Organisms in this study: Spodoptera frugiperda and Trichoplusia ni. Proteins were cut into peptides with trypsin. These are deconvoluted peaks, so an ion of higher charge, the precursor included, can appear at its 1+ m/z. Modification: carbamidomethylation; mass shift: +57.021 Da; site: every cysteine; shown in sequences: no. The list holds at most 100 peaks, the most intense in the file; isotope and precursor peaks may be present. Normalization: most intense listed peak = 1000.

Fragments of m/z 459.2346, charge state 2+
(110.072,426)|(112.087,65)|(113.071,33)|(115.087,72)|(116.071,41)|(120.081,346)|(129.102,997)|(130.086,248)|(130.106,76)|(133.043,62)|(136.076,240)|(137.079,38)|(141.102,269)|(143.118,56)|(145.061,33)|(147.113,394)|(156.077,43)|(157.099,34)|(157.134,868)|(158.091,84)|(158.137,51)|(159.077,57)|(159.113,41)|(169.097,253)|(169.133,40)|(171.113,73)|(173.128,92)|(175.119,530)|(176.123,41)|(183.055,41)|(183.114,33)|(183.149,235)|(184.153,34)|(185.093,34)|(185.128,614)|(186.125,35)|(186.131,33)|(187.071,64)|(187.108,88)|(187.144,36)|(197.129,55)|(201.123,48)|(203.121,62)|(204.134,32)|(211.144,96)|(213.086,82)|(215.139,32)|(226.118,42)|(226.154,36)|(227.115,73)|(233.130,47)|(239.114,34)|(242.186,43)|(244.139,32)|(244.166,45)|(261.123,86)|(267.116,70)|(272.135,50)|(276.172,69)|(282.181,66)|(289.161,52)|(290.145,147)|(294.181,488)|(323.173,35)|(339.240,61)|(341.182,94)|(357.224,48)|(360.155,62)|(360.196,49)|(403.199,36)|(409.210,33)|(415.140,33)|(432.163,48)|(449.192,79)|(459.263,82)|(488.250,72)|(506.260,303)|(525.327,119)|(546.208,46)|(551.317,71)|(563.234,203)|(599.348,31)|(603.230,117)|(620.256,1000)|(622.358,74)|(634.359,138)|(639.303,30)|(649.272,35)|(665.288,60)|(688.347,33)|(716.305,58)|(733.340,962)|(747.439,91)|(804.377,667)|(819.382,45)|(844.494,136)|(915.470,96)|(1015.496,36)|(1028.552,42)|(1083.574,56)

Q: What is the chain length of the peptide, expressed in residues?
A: Residues: 8.

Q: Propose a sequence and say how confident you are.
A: IALGNCNR - 0.99

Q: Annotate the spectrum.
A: y1+ +R (175.12), y2+ +N (289.16), y3+ +C (449.19), y4+ +N (563.23), y5+ +G (620.26), y6+ +L (733.34), y7+ +A (804.38), b2+ +IA (185.13), y1-NH3+ (158.09), y2-NH3+ (272.14), y3-NH3+ (432.16), y4-NH3+ (546.21), y5-NH3+ (603.23), a2+ (157.13), imm R-NH3 (112.09), imm C(cam) (133.04), a2+ isotope (158.14), y1+ isotope (176.12), b2+ isotope (186.13)

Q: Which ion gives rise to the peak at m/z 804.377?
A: The ion y7+ accounts for m/z 804.377: the last 7 residues (ALGNCNR), charge 1+.

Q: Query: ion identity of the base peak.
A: Peak m/z 620.256 -> y5+: the last 5 residues (GNCNR), charge 1+.